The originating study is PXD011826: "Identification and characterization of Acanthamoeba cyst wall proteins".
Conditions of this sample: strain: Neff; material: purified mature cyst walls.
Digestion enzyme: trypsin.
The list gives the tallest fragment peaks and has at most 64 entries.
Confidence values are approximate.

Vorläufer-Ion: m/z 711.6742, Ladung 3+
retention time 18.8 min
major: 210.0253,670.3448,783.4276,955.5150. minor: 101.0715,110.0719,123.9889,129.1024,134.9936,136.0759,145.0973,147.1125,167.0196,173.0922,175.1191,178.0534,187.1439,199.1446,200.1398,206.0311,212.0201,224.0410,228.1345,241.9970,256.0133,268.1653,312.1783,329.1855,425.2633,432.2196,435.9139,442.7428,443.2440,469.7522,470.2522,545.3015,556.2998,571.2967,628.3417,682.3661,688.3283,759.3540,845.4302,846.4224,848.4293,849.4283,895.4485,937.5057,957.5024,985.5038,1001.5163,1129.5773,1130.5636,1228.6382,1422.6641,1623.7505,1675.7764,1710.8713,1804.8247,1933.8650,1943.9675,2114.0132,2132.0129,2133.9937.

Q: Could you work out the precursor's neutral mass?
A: 2132.001 Da, calculated as (m/z − 1.00728) × 3.

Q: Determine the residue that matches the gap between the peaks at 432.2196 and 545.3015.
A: The distance between the peaks is 113.0819, which fits the residue mass of leucine or isoleucine (L/I), 113.0841.

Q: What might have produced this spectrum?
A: AKEESAC(cam)EVQGVYHIQER, 0.99

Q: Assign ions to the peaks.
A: 670.3448: y11-18(2+), 1933.8650: y16, 1001.5163: y8, 175.1191: y1, 1675.7764: y14, 682.3661: y5, 845.4302: y6, 110.0719: Imm-H, 1129.5773: y9, 200.1398: b2, 136.0759: Imm-Y, 329.1855: b3, 432.2196: y3, 1804.8247: y15, 545.3015: y4, 759.3540: y12(2+), 1228.6382: y10, 101.0715: Imm-Q

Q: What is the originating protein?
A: SHSP domain-containing protein (ACA1_045360, L8GZ14), residues 128 to 145.